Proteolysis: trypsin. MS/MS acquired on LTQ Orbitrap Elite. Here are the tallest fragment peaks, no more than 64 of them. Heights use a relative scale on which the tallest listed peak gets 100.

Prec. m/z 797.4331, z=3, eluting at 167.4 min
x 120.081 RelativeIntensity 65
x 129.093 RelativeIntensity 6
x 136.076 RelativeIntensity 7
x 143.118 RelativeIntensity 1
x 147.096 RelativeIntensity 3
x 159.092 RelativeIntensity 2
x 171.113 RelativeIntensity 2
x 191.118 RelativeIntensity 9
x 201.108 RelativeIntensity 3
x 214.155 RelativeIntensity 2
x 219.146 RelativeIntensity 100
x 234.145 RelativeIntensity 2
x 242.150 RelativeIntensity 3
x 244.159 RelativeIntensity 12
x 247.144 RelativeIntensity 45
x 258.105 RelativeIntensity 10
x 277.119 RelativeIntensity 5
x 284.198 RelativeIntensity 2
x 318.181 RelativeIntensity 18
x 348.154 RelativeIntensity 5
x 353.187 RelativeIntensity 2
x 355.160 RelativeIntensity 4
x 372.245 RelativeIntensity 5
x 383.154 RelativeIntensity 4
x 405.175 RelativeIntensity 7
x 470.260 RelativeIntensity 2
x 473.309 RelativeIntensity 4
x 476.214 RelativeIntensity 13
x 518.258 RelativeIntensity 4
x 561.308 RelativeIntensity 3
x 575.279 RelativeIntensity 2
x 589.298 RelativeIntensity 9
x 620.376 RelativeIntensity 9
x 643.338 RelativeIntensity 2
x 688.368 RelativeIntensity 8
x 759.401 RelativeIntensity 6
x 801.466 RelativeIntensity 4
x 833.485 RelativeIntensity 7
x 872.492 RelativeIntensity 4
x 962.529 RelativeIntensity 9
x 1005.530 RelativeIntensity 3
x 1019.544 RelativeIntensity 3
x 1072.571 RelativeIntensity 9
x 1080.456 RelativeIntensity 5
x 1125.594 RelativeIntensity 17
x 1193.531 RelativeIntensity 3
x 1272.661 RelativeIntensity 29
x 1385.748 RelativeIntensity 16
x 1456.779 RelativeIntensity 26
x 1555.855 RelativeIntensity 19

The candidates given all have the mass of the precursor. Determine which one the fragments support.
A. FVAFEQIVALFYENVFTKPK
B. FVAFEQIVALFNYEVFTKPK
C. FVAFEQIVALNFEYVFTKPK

It's A: FVAFEQIVALFYENVFTKPK.

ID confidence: 0.99
Labelled peaks: 473.309 -> y4, 620.376 -> y5, 833.485 -> y7, 962.529 -> y8, 1125.594 -> y9, 1272.661 -> y10, 1385.748 -> y11, 1456.779 -> y12, 1555.855 -> y13, 1072.571 -> y18(2+), 247.144 -> b2, 318.181 -> b3, 1005.530 -> b9, 219.146 -> a2, 143.118 -> internal VA-28, 171.113 -> internal VA, 214.155 -> internal QI-28, 242.150 -> internal QI, 277.119 -> internal FE, 284.198 -> internal IVA, 348.154 -> internal AFE, 405.175 -> internal FEQ, 470.260 -> internal EQIV, 476.214 -> internal AFEQ, 518.258 -> internal FEQI, 120.081 -> F immonium, 136.076 -> Y immonium